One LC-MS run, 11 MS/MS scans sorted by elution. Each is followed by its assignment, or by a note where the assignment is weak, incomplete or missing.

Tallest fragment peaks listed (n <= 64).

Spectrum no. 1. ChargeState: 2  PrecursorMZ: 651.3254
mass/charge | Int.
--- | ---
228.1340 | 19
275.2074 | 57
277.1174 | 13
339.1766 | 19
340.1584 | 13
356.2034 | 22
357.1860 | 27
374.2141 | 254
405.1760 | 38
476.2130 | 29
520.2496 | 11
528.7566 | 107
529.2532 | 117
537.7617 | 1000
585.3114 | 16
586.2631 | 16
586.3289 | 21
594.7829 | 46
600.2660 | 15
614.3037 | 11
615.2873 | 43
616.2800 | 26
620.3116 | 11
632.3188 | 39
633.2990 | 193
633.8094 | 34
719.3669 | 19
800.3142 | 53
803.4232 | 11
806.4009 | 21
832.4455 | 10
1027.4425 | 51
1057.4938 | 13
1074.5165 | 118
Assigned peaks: 228.1340 b2, 275.2074 y2, 528.7566 y11-H2O 2+, 529.2532 y11-NH3 2+, 537.7617 y11 2+, 594.7829 y12 2+, 719.3669 y7, 806.4009 y8, 1027.4425 b11, 1057.4938 y11-NH3, 1074.5165 y11
Possible sequences:
1) LNPGNSGTGNDKK (high, 90%)
Backbone bonds with an ion: 5 of 12
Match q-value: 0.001

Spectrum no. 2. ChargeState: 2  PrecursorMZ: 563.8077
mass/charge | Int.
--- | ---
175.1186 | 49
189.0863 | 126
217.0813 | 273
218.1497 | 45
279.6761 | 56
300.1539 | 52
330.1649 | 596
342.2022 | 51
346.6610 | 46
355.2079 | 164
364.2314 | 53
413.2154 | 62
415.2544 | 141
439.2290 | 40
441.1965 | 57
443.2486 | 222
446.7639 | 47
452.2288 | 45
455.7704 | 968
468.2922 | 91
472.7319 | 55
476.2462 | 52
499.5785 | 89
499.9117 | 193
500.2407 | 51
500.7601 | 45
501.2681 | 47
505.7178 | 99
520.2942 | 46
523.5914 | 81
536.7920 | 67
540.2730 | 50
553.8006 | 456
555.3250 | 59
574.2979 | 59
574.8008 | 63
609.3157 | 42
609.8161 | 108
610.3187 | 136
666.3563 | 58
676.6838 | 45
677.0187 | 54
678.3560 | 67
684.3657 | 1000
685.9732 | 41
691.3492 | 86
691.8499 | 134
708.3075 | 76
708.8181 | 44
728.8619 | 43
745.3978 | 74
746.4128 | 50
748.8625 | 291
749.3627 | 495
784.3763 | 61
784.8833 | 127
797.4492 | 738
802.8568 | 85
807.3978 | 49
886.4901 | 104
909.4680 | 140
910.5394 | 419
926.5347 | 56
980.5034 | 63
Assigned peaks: 189.0863 a2, 217.0813 b2, 218.1497 y2, 330.1649 b3, 342.2022 internal LID, 355.2079 y3, 415.2544 a4, 443.2486 b4, 446.7639 y8-H2O 2+, 455.7704 y8 2+, 468.2922 y4, 520.2942 y9 2+, 666.3563 y6-H2O, 684.3657 y6, 797.4492 y7, 909.4680 b8, 910.5394 y8, 980.5034 b9
Possible sequences:
1) SELIDTLHAK (very high, 99%)
Backbone bonds with an ion: 8 of 9
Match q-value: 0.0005

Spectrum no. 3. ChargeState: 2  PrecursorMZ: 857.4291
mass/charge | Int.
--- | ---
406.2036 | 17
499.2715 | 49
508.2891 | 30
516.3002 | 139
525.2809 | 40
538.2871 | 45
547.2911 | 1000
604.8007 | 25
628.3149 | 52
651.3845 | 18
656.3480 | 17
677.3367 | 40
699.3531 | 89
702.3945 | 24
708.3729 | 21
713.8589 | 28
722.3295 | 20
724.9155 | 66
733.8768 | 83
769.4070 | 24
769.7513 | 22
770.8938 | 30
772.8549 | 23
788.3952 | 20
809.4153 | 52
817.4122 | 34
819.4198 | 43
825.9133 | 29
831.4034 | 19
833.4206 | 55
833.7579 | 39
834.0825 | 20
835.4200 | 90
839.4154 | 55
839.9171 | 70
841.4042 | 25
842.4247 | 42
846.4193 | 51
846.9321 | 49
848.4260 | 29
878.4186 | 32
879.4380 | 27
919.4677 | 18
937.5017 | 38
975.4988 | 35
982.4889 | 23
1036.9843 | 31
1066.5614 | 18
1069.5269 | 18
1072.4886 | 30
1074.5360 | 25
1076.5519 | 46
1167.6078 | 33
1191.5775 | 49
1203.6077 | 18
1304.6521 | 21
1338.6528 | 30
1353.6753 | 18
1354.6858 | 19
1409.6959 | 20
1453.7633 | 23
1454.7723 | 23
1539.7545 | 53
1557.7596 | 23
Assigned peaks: 499.2715 y4-NH3, 516.3002 y4, 538.2871 y9-H2O 2+, 547.2911 y9 2+, 604.8007 y10 2+, 628.3149 y5-NH3, 699.3531 y6-NH3, 713.8589 y12 2+, 722.3295 b7, 817.4122 b8-H2O, 835.4200 b8, 848.4260 p-H2O 2+, 879.4380 y7, 975.4988 y8-NH3, 1069.5269 b10, 1076.5519 y9-NH3, 1191.5775 y10-NH3, 1338.6528 y11-NH3, 1409.6959 y12-NH3, 1539.7545 b14
Possible sequences:
1) SSLAFDTLYAEGQRR (very high, 99%)
Backbone bonds with an ion: 8 of 14
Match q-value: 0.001

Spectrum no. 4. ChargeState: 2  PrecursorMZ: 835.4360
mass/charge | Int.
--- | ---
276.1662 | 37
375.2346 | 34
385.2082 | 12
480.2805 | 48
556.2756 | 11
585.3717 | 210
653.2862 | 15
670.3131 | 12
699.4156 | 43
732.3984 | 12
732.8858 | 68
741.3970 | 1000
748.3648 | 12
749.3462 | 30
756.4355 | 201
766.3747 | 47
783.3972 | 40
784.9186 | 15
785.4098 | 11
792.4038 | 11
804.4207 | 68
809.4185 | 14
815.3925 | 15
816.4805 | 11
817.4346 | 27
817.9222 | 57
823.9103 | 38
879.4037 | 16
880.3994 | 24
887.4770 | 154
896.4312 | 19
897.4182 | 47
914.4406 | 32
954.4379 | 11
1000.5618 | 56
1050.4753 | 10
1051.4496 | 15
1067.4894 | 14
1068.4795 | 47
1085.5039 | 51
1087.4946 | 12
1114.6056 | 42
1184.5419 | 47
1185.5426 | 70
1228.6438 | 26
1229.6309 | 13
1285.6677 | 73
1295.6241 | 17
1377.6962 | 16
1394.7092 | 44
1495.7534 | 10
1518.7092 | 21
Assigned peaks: 276.1662 y2, 375.2346 y3, 385.2082 b4, 556.2756 b6, 585.3717 y5, 653.2862 b7-NH3, 670.3131 b7, 699.4156 y6, 732.3984 y14-H2O 2+, 732.8858 y14-NH3 2+, 741.3970 y14 2+, 756.4355 y7, 766.3747 b8-NH3, 783.3972 b8, 784.9186 y15 2+, 887.4770 y8, 896.4312 b9-H2O, 897.4182 b9-NH3, 914.4406 b9, 954.4379 b10-NH3, 1000.5618 y9, 1067.4894 b11-H2O, 1068.4795 b11-NH3, 1085.5039 b11, 1114.6056 y10, 1228.6438 y11, 1285.6677 y12, 1394.7092 b14, 1495.7534 b15
Possible sequences:
1) TSPVGNNLMGNPLVTR (very high, 99%)
Backbone bonds with an ion: 13 of 15
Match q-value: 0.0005

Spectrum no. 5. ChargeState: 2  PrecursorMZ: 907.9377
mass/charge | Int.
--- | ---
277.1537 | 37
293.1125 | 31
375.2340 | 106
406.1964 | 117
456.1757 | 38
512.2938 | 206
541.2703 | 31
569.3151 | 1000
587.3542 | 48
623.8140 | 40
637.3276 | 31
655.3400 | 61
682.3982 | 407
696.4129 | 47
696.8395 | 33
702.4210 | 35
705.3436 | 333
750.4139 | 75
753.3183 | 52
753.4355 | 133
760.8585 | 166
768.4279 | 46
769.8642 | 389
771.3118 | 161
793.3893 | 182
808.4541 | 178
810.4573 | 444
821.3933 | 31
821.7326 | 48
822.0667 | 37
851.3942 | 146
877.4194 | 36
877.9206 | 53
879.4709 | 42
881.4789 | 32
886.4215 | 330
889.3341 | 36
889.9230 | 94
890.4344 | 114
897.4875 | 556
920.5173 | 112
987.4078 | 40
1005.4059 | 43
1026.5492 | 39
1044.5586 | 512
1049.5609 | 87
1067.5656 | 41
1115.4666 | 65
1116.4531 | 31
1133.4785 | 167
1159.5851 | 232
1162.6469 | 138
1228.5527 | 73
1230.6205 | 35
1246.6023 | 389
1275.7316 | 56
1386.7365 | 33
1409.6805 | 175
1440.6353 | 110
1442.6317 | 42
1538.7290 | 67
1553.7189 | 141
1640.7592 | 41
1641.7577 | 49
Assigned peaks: 277.1537 b2, 293.1125 internal YE, 375.2340 y3, 406.1964 b3, 456.1757 internal YEY, 512.2938 y4, 569.3151 y5, 623.8140 y12 2+, 682.3982 y6, 705.3436 y13 2+, 753.4355 y7, 760.8585 y14-H2O 2+, 769.8642 y14 2+, 771.3118 b6, 810.4573 y8, 851.3942 y15 2+, 879.4709 y9-H2O, 897.4875 y9, 987.4078 b8-H2O, 1026.5492 y10-H2O, 1044.5586 y10, 1115.4666 b10-H2O, 1133.4785 b10, 1159.5851 y11, 1228.5527 b11-H2O, 1409.6805 y13, 1440.6353 b13, 1538.7290 y14, 1553.7189 b14, 1640.7592 b15, 1641.7577 b15 M+1
Possible sequences:
1) IYEYSDFSGAIGHLSR (very high, 99%)
Backbone bonds with an ion: 15 of 15
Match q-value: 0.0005

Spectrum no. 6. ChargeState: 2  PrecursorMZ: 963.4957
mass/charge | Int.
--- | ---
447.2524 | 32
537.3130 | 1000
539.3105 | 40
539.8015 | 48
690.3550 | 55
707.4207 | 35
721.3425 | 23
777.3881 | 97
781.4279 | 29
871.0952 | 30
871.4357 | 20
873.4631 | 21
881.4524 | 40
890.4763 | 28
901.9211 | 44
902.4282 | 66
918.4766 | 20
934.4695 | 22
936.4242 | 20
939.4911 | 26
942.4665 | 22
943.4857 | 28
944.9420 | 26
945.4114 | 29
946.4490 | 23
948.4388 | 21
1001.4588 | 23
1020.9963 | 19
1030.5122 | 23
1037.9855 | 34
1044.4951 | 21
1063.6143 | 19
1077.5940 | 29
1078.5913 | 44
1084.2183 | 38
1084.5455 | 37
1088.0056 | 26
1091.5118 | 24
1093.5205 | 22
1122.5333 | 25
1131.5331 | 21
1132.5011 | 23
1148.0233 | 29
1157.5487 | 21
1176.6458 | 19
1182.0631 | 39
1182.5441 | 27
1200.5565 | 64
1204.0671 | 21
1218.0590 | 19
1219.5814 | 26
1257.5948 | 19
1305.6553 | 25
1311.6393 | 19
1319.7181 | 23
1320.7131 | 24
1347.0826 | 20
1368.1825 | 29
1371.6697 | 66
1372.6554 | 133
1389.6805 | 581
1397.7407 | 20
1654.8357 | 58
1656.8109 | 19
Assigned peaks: 537.3130 y5, 707.4207 y7, 1091.5118 b10, 1219.5814 b11, 1371.6697 b13-H2O, 1372.6554 b13-NH3, 1389.6805 b13, 1397.7407 y13, 1654.8357 b16
Possible sequences:
1) DNVSLGMFNLQGIPPAPR (moderate, 65%)

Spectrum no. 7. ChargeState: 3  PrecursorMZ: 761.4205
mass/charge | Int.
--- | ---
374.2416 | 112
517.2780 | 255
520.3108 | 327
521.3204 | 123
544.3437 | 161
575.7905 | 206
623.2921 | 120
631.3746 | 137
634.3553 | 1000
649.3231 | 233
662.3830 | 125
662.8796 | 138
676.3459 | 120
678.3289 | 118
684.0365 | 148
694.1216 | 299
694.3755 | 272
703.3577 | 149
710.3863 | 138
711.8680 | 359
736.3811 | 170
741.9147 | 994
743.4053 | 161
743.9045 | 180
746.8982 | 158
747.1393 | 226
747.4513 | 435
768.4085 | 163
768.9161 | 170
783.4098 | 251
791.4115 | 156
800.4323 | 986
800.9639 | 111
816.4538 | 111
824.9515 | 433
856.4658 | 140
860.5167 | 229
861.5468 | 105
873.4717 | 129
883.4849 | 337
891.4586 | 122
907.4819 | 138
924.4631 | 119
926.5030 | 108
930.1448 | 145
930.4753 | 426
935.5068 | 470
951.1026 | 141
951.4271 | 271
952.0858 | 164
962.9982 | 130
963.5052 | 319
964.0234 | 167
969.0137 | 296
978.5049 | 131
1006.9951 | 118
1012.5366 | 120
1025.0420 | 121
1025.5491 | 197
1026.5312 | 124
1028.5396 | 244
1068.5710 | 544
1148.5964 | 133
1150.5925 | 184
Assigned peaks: 517.2780 b5, 520.3108 y4, 634.3553 y5, 741.9147 y13 2+, 747.4513 y6, 783.4098 b8-NH3, 800.4323 b8, 860.5167 y7, 883.4849 y16 2+
Possible sequences:
1) FAANLPSVPPDELALLNPYLK (high, 90%)
Backbone bonds with an ion: 6 of 20
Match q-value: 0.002

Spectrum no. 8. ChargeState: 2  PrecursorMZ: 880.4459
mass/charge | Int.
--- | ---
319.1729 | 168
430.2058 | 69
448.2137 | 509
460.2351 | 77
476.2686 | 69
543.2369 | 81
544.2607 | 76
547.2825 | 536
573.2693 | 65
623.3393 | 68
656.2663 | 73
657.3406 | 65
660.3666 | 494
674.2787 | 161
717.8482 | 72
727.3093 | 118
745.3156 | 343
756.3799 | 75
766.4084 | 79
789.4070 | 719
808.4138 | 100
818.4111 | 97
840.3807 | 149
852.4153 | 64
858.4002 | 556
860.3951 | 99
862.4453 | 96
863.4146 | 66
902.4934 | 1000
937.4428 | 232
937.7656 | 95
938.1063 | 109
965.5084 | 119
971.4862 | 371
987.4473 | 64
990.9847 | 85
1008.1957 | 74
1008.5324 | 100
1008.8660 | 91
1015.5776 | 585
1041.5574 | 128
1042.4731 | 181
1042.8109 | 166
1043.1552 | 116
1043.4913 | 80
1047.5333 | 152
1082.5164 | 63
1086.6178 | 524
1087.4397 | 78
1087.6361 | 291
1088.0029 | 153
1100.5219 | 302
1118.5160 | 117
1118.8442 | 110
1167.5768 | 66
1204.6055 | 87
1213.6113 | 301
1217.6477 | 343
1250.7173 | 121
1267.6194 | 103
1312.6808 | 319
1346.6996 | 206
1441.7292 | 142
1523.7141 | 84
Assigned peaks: 319.1729 y3, 430.2058 y4-H2O, 448.2137 y4, 543.2369 b6, 547.2825 y5, 656.2663 b7-H2O, 660.3666 y6, 674.2787 b7, 727.3093 b8-H2O, 745.3156 b8, 789.4070 y7, 840.3807 b9-H2O, 858.4002 b9, 902.4934 y8, 971.4862 b10, 1015.5776 y9, 1082.5164 b11-H2O, 1086.6178 y10, 1100.5219 b11, 1213.6113 b12, 1217.6477 y11, 1312.6808 b13, 1346.6996 y12, 1441.7292 b14
Possible sequences:
1) IGDGAEMAILELVESGR (very high, 99%)
Backbone bonds with an ion: 10 of 16
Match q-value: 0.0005

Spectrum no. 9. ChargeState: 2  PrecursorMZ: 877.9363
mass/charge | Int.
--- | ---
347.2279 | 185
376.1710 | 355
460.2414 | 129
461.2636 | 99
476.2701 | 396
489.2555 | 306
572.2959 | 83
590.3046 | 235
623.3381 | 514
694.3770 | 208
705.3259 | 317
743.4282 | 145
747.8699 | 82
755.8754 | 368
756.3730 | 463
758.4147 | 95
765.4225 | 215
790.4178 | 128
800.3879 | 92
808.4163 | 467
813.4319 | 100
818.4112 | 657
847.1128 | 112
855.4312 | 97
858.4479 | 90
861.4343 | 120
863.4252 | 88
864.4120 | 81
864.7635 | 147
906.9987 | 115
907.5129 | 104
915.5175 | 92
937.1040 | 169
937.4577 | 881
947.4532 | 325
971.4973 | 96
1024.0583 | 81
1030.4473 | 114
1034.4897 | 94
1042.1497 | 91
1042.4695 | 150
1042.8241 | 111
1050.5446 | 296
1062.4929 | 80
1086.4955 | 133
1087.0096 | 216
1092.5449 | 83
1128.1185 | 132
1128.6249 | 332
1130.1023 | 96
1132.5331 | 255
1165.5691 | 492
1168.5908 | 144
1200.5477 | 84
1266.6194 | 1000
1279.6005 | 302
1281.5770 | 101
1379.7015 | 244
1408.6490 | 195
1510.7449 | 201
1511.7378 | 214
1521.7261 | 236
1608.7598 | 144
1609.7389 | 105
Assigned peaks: 347.2279 y3, 376.1710 b3, 461.2636 a4, 476.2701 y4, 489.2555 b4, 572.2959 b5-H2O, 590.3046 b5, 623.3381 y5, 694.3770 y6, 705.3259 b6, 755.8754 y13 2+, 756.3730 y13 2+ M+1, 790.4178 a7, 808.4163 y7, 818.4112 b7, 937.4577 y8, 947.4532 b8, 1050.5446 y9, 1132.5331 b10, 1165.5691 y10, 1266.6194 y11, 1279.6005 b11, 1379.7015 y12, 1408.6490 b12, 1510.7449 y13, 1511.7378 y13 M+1, 1521.7261 b13, 1608.7598 b14
Possible sequences:
1) MIMITDIENAFELSK (very high, 99%)
Backbone bonds with an ion: 13 of 14
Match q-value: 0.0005

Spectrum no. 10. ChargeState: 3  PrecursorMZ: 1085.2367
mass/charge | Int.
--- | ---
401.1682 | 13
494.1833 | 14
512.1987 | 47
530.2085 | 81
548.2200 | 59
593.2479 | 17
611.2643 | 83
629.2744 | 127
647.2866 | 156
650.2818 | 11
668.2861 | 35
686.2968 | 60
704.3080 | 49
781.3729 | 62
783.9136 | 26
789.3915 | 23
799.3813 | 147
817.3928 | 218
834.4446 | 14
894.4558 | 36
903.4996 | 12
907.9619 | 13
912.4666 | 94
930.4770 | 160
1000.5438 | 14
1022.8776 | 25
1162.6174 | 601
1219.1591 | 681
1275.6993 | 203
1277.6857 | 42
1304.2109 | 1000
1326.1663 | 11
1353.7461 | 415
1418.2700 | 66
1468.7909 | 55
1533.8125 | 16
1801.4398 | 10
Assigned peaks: 401.1682 b4-H2O, 530.2085 b5-H2O, 548.2200 b5, 629.2744 b6-H2O, 647.2866 b6, 686.2968 b7-H2O, 704.3080 b7, 783.9136 y13 2+, 799.3813 b8-H2O, 817.3928 b8, 834.4446 y14 2+, 912.4666 b9-H2O, 930.4770 b9, 1162.6174 y20 2+, 1219.1591 y21 2+, 1275.6993 y22 2+, 1304.2109 y23 2+, 1353.7461 y24 2+, 1418.2700 y25 2+, 1468.7909 y26 2+
Possible sequences:
1) STETEVGIIPIDAIFTPINKVNYFVESTR (high, 90%)
Backbone bonds with an ion: 9 of 28
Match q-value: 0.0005

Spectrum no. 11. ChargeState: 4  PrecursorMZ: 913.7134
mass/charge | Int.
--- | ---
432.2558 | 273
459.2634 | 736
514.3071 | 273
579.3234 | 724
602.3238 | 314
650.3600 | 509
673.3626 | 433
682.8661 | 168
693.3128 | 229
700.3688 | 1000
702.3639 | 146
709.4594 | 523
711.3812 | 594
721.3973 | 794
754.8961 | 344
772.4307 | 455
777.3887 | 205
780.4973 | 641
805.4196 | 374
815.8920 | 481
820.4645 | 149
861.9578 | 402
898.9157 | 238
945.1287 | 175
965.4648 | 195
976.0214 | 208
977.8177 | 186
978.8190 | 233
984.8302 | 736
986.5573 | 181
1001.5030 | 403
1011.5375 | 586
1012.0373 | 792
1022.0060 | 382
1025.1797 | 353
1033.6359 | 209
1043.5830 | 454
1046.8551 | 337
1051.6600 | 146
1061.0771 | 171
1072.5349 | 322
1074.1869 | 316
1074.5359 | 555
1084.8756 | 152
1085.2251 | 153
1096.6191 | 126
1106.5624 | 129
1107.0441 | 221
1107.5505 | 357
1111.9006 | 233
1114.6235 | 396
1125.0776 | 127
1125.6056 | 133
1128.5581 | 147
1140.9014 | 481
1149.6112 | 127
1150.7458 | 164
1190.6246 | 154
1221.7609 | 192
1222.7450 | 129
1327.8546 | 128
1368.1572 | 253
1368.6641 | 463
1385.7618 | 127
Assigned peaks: 432.2558 y4, 459.2634 y9 2+, 514.3071 b5, 579.3234 y5, 650.3600 y6, 682.8661 y13 2+, 700.3688 b7, 702.3639 y14-H2O 2+, 711.3812 y14 2+, 721.3973 y7, 754.8961 y15 2+, 805.4196 y16 2+, 820.4645 y8, 861.9578 y17 2+, 976.0214 y19 2+, 984.8302 y29 3+, 1011.5375 y20 2+, 1012.0373 y20 2+ M+1, 1046.8551 y31 3+, 1061.0771 y21 2+, 1368.1572 b27 2+, 1368.6641 b27 2+ M+1
Possible sequences:
1) AVVMLGEPGGAYEEQVADLITSGGFDKPVAAFISGR (high, 90%)
Backbone bonds with an ion: 16 of 35
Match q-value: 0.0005

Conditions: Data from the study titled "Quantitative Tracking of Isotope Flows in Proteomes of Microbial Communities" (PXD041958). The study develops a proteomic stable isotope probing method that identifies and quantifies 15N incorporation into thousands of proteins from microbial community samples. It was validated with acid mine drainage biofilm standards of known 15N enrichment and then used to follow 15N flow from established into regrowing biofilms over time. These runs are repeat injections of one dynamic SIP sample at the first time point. Recorded for this sample: organism: acid mine drainage microbial community; material: biofilm; time: time point 0; setting: laboratory bioreactor, 40 °C, aerobic. Enzyme used for proteolysis: trypsin. MS/MS on LTQ Orbitrap Velos, fragmentation by CID.